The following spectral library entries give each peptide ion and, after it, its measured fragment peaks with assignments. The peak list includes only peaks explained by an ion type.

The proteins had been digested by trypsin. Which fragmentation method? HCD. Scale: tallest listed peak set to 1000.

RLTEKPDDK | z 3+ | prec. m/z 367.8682
84.081;169 Imm-K-NH3
86.096;1000 Imm-L/I
129.102;415 y1-H2O
130.086;143 y1-NH3
147.113;230 y1
186.124;35 b3²⁺
244.129;94 y2-H2O
245.112;28 y2-NH3
262.140;255 y2
301.660;37 y5²⁺
314.692;32 b5²⁺
474.223;41 y4
500.282;338 b4
602.313;135 y5
628.374;48 b5
Est. probability: 0.99